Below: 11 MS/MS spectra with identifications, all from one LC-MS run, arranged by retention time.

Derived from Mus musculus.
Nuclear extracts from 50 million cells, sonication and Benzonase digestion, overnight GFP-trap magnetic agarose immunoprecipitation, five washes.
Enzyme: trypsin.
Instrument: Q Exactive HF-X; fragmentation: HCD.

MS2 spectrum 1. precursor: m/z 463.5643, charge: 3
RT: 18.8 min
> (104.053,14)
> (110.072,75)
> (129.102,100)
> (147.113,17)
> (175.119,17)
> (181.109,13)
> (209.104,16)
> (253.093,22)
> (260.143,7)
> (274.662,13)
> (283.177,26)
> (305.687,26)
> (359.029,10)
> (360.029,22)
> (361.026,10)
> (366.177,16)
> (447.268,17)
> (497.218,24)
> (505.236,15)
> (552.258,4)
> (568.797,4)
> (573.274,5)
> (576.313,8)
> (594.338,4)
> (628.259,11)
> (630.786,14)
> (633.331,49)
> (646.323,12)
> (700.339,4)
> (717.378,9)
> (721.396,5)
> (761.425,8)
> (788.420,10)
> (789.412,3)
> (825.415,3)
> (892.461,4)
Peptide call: HDLMMKGEGSRK, probability 0.99
Elemental formula: C56H97N19O18S2; Calculated mass: 1387.6700 Da; Bonds covered: 8 of 11; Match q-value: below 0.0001; Protein match: Cleavage and polyadenylation specificity factor subunit 2 (Cpsf2, O35218); Position in protein: 439-450; Organism: Mus musculus
Ion assignments:
M immonium: 104.053
H immonium: 110.072
y1-H2O: 129.102
y1: 147.113
b2: 253.093
int. MK: 260.143
b3: 366.177
y4: 447.268
b4: 497.218
y10++: 568.797
y5: 576.313
b5: 628.259
y6: 633.331
y7: 761.425
y8: 892.461

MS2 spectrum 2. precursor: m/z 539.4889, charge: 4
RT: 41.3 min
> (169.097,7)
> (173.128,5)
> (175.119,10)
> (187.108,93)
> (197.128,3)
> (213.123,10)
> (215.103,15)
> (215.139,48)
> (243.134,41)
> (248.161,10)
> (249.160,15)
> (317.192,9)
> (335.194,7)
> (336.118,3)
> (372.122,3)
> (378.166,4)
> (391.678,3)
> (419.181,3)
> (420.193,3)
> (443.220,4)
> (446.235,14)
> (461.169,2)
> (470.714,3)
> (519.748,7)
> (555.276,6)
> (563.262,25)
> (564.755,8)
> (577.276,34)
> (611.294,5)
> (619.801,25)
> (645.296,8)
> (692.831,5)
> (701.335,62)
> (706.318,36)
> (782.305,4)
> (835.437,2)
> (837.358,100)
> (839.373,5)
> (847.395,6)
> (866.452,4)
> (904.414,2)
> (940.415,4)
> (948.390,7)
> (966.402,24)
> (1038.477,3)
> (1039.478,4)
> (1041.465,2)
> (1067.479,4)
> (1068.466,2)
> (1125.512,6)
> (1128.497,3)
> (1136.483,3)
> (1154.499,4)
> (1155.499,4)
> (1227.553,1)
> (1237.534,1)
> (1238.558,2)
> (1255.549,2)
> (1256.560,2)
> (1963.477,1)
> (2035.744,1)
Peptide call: YGDSEFTVQSTTGHCVHMR, probability 0.90
Elemental formula: C90H135N27O31S2; Calculated mass: 2153.9259 Da; Bonds covered: 10 of 18; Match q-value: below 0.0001; Protein match: Heterogeneous nuclear ribonucleoprotein F (Hnrnpf, Q9Z2X1); Position in protein: 276-294; Organism: Mus musculus
Ion assignments:
y1: 175.119
b3: 336.118
y6++: 391.678
y7++: 420.193
y3: 443.220
y8++: 470.714
y10++: 564.755
y5: 645.296
b7-H2O: 782.305
y7: 839.373
y8: 940.415
y9: 1041.465
y10: 1128.497
y11-H2O: 1238.558
y11: 1256.560
Probably mixed in: LEMEMEAAR [z=2] - b2 243.134, y3 317.192, y4 446.235, y5 577.276, y6 706.318, y7 837.358, y8 966.402

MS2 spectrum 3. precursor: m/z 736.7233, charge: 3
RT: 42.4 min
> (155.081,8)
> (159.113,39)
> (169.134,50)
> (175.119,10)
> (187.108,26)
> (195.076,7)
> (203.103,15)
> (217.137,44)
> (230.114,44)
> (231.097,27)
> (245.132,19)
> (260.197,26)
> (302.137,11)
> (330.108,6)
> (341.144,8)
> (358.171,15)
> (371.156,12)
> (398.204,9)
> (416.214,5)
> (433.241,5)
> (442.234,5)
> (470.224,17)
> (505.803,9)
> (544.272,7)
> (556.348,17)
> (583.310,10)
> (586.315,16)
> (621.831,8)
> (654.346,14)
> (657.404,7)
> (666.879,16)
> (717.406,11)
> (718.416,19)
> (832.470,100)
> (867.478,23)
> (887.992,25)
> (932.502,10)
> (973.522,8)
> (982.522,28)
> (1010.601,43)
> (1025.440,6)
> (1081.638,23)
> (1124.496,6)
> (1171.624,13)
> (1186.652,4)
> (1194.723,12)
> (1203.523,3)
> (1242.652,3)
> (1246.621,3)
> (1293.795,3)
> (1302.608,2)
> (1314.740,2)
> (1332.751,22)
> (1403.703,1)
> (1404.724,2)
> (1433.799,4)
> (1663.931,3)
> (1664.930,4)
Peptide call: LMTEATQTPSSSKKPVFDLK, probability 0.90
Elemental formula: C97H162N24O32S; Calculated mass: 2207.1508 Da; Bonds covered: 6 of 19; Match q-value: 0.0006; Protein match: Nucleolar and spindle-associated protein 1 (Nusap1, Q9ERH4); Position in protein: 327-346; Organism: Mus musculus
Ion assignments:
a2: 217.137
b2: 245.132
y2: 260.197
int. TEA: 302.137
y12++: 666.879
y13++: 717.406
y6: 718.416
y16++: 867.478
y18-H2O++: 973.522
y18++: 982.522
y12-H2O: 1314.740
y12: 1332.751
y13: 1433.799

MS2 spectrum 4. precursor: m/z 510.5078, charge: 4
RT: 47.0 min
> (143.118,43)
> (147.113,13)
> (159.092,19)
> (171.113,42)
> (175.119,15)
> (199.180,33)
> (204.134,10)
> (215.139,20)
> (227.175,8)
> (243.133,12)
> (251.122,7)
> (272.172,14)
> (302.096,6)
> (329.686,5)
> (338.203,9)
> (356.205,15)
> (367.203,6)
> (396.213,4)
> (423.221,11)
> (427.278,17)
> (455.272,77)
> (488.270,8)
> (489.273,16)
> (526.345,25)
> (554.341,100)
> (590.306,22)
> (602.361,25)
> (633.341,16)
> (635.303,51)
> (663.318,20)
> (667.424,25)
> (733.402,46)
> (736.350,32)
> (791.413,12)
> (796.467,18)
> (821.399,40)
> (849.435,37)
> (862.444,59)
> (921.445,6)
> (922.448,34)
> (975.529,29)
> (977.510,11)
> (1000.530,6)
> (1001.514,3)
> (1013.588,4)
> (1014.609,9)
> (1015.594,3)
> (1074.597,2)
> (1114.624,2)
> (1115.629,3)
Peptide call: ATRFNLETEWKNNYPR, probability 0.90
Elemental formula: C91H135N27O27; Calculated mass: 2038.0021 Da; Bonds covered: 6 of 15; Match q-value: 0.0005
Ion assignments:
W immonium: 159.092
y1: 175.119
y2: 272.172
y6++: 396.213
b5: 590.306
y5: 663.318
y6: 791.413
y7: 977.510
Probably mixed in: RAAGVVLEMIREGK [z=3] - y1 147.113, y2 204.134, b4 356.205, b5 455.272, b6 554.341, y5 602.361, b7 667.424, y6 733.402, b8 796.467, y7 862.444, y8 975.529, y9 1074.597

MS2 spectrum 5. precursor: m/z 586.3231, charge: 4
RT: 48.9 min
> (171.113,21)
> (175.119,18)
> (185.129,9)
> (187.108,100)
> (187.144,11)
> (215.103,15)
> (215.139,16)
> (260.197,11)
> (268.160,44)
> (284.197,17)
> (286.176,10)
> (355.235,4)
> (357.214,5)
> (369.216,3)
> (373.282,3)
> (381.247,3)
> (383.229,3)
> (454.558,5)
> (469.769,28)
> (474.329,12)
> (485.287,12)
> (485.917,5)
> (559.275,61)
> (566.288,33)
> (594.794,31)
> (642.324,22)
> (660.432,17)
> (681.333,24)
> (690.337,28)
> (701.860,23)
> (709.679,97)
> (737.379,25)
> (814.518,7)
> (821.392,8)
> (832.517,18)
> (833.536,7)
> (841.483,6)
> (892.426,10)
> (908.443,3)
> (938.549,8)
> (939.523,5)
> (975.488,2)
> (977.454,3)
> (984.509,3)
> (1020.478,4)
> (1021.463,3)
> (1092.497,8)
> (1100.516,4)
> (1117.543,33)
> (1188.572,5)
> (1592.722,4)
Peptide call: KIVASSHDHGYTTLATSVTLLK, probability 0.90
Elemental formula: C104H172N28O33; Calculated mass: 2341.2642 Da; Bonds covered: 6 of 21; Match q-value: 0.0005; Protein match: Isoform B of SWI/SNF-related matrix-associated actin-dependent regulator of chromatin subfamily B member 1 (Smarcb1, Q9Z0H3-2); Position in protein: 62-83; Organism: Mus musculus
Ion assignments:
y3++: 187.144
y2: 260.197
y3: 373.282
y7++: 381.247
y4: 474.329
y6: 660.432
b13-H2O++: 690.337
y8: 832.517
Probably mixed in: GILATLAPQAGSRENMK [z=3] - b2 171.113, b3 284.197, b4 355.235, y7 821.392, y10 1117.543

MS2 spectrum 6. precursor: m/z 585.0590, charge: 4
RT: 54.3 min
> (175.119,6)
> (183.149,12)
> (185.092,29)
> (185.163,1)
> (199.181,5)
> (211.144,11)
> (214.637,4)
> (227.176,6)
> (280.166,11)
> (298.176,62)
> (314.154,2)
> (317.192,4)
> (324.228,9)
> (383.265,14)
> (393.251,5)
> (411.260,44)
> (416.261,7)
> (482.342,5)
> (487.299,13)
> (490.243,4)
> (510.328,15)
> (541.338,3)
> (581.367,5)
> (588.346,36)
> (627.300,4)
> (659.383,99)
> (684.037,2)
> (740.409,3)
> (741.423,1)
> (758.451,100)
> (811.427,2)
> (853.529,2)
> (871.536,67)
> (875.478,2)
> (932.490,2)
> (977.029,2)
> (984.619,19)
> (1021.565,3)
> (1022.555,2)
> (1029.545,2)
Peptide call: SAEPGPQAPRPLDPLALHSMPR, probability 0.90
Elemental formula: C102H165N31O30S; Calculated mass: 2336.2059 Da; Bonds covered: 7 of 21; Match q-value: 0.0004; Protein match: E3 SUMO-protein ligase PIAS4 (Pias4, Q9JM05); Position in protein: 70-91; Organism: Mus musculus
Ion assignments:
y1: 175.119
y5++: 314.154
y4: 490.243
y5: 627.300
y19+++: 684.037
y7: 811.427
y18++: 977.029
y9: 1021.565
Probably mixed in: SPILVATAVAAR [z=2] - b2 185.092, b3 298.176, y3 317.192, b4 411.260, y4 416.261, y5 487.299, b5 510.328, b6 581.367, y6 588.346, y7 659.383, y8 758.451, y9 871.536, y10 984.619

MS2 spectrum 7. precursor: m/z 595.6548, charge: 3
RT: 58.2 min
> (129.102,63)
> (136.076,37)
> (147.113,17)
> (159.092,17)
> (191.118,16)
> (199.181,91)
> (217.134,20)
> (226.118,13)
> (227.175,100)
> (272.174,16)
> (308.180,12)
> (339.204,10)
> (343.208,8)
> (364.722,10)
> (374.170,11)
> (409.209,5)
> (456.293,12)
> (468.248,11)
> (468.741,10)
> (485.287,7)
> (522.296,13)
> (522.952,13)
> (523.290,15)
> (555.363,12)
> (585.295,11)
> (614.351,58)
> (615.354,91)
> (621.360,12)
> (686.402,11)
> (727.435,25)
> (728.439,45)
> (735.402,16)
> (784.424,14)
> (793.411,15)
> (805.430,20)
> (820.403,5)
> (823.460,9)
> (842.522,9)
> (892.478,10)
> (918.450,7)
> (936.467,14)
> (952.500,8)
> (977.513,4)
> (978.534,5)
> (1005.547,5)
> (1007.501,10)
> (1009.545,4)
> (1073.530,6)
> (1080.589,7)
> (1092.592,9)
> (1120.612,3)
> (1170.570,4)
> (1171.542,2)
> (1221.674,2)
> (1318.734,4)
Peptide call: FAPFEIKEHMVLAPR, probability 0.90
Elemental formula: C84H129N21O20S; Calculated mass: 1783.9443 Da; Bonds covered: 10 of 14; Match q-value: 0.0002; Protein match: Chromatin assembly factor 1 subunit A (Chaf1a, Q9QWF0); Position in protein: 447-461; Organism: Mus musculus
Ion assignments:
a2: 191.118
y2: 272.174
y3: 343.208
y4: 456.293
y8-NH3++: 468.248
y13+++: 522.952
y13+++ isotope: 523.290
y5: 555.363
y6: 686.402
y12++: 735.402
y7: 823.460
y8: 952.500
y9: 1080.589

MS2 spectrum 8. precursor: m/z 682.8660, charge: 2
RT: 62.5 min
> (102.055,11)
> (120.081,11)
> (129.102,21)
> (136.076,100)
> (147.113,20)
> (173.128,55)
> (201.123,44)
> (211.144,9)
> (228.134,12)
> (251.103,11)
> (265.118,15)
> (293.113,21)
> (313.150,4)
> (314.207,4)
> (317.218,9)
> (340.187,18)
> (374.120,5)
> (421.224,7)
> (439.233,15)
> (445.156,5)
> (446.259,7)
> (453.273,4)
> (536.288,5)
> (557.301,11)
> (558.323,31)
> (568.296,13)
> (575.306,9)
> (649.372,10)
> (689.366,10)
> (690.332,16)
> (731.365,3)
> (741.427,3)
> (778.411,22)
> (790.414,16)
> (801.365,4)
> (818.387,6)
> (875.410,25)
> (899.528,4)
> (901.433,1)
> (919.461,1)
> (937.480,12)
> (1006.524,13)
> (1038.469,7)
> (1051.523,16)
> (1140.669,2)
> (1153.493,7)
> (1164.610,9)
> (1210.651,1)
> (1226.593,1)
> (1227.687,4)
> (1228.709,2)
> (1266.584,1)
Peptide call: TVINFTMPNTVK, probability 0.99
Elemental formula: C61H101N15O18S; Calculated mass: 1363.7170 Da; Bonds covered: 7 of 11; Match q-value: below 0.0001; Protein match: Probable ATP-dependent RNA helicase DDX27 (Ddx27, Q921N6); Position in protein: 500-511; Organism: Mus musculus
Ion assignments:
F immonium: 120.081
y1-H2O: 129.102
y1: 147.113
a2: 173.128
b2: 201.123
int. PNT: 313.150
b3: 314.207
y5: 558.323
y6: 689.366
y7: 790.414
y8: 937.480
y9: 1051.523
y10: 1164.610

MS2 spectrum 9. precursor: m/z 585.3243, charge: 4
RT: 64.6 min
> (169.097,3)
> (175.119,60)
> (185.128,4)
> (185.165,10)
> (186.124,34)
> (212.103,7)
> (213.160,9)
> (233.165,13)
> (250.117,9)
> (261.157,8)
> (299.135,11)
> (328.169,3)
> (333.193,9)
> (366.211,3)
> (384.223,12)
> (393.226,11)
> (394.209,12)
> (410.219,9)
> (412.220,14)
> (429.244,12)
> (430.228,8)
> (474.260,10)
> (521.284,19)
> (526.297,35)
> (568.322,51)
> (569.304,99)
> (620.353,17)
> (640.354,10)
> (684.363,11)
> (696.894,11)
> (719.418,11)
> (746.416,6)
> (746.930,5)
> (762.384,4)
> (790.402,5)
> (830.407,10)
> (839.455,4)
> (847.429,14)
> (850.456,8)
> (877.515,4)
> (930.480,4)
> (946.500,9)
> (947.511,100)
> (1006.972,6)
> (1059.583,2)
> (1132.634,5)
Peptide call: ALKEANGYVLFGKPMVVQFAR, probability 0.99
Elemental formula: C109H172N28O27S; Calculated mass: 2337.2667 Da; Bonds covered: 13 of 20; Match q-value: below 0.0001; Protein match: RNA-binding region-containing protein 3 (Rnpc3, Q3UZ01); Position in protein: 480-500; Organism: Mus musculus
Ion assignments:
y1: 175.119
b2: 185.128
int. VL-CO: 185.165
int. GK: 186.124
int. VL: 213.160
int. LF-CO: 233.165
int. LF: 261.157
int. PMV: 328.169
int. FGK: 333.193
y3: 393.226
y8++: 474.260
y4: 521.284
y5: 620.353
y11++: 640.354
b7: 684.363
y12++: 696.894
y6: 719.418
b8-NH3: 830.407
b8: 847.429
y7: 850.456
y8-NH3: 930.480
b9: 946.500
y8: 947.511
b10: 1059.583
y10: 1132.634

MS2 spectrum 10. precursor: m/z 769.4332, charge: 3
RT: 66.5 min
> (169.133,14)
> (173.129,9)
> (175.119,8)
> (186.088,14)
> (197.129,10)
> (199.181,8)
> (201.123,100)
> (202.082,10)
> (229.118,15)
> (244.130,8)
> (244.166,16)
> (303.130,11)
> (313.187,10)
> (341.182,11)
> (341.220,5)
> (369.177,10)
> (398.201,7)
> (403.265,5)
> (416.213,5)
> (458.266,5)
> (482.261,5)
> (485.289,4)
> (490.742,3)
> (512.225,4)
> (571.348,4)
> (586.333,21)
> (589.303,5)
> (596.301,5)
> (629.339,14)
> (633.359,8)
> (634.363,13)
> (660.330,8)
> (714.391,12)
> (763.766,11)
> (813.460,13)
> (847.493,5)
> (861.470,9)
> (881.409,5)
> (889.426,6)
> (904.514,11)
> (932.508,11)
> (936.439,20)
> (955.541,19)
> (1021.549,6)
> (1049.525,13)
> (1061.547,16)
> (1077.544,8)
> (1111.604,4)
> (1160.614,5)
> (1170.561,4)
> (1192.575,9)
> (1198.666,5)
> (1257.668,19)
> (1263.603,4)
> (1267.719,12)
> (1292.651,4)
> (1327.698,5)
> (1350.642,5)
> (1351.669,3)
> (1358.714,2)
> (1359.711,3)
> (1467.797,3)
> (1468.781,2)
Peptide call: QGSLLNLLAEPSKPVGHASIFK, probability 0.90
Elemental formula: C105H172N28O30; Calculated mass: 2305.2794 Da; Bonds covered: 6 of 21; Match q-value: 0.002; Protein match: SWI/SNF-related matrix-associated actin-dependent regulator of chromatin subfamily A-like protein 1 (Smarcal1, Q8BJL0); Position in protein: 49-70; Organism: Mus musculus
Ion assignments:
b2: 186.088
b4-NH3: 369.177
b5-NH3: 482.261
b6-NH3: 596.301
y12++: 634.363
precursor-NH3+++: 763.766
y16++: 847.493
y17++: 904.514
y9: 955.541
y12: 1267.719
y14: 1467.797
Probably mixed in: GMSADYEDVLDVPK [z=2] - y2 244.166, y5 571.348, y9 1077.544, y10 1192.575, y12 1350.642

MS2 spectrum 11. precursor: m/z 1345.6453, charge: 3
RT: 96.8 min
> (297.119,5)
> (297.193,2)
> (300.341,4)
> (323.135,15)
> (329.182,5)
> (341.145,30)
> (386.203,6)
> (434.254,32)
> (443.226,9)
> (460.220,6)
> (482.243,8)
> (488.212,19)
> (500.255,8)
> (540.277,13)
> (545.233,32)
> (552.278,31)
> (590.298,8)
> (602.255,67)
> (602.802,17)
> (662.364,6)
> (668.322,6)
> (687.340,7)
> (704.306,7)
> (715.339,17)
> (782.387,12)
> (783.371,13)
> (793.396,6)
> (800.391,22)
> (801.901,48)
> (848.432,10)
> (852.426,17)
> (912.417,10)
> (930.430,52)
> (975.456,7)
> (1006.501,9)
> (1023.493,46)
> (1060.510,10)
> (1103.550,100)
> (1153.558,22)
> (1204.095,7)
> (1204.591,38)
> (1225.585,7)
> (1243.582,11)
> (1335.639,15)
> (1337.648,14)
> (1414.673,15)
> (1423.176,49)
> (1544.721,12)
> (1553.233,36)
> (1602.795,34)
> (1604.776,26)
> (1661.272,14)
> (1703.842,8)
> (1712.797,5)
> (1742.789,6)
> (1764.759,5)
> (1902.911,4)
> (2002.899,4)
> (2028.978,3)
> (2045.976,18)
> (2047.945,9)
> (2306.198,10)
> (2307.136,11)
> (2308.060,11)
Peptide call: (pyro)-QTQFGGLNTPYPGGLNTPYPGGMTPGLMTPGTGELDMRK, probability 0.99
Elemental formula: C177H272N46O56S3; Calculated mass: 4033.9012 Da; Bonds covered: 18 of 38; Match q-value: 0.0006; Protein match: Pre-mRNA-processing factor 6 (Prpf6, Q91YR7); Position in protein: 204-242; Organism: Mus musculus
Ion assignments:
b3-H2O: 323.135
int. LNT: 329.182
b3: 341.145
int. GLNT: 386.203
y3: 434.254
a4: 460.220
b4: 488.212
int. PGLMT: 500.255
int. PGGLNT: 540.277
b5: 545.233
y10++: 552.278
b6: 602.255
y11++: 602.802
y5: 662.364
y12++: 668.322
a7: 687.340
b7: 715.339
y15++: 801.901
y7: 848.432
y16++: 852.426
b9-H2O: 912.417
b9: 930.430
y9: 1006.501
y20++: 1023.493
y10: 1103.550
y22++: 1153.558
y11: 1204.591
y12: 1335.639
y28-NH3++: 1414.673
y28++: 1423.176
y30-NH3++: 1544.721
y30++: 1553.233
y15: 1602.795
y16: 1703.842
b17-NH3: 1712.797
y37-H2O++: 1902.911
y20: 2045.976